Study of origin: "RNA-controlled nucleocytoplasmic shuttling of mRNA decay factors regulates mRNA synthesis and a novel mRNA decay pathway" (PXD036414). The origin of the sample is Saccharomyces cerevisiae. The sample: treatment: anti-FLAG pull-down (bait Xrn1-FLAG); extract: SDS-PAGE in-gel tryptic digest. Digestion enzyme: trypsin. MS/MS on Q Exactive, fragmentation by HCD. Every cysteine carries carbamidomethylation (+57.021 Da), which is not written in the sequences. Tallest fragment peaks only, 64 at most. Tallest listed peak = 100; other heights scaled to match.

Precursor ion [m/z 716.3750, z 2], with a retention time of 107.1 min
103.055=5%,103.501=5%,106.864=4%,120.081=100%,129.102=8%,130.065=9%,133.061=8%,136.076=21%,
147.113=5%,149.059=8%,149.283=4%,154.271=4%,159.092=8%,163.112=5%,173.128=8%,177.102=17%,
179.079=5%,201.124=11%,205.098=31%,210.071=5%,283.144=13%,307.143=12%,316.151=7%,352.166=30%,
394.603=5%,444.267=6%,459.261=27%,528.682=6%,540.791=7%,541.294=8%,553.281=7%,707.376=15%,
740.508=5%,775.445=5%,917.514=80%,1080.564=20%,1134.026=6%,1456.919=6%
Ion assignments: imm(F) at 120.081, y8 at 917.514, b2 at 205.098, b3 at 352.166, y8(2+) at 459.261, imm(Y) at 136.076, a2 at 177.102, y6 at 707.376, int LS at 201.124, y1-H2O at 129.102, int LS-CO at 173.128, y9(2+) iso1 at 541.294, y9(2+) at 540.791, y1 at 147.113
Top candidate: GFFYPLCLSLSK 0.90
Modified residues: only the fixed ones | Theoretical neutral mass: 1430.7268 Da | Order not shown by the fragments: G1-F2, P5-L6, C7-S11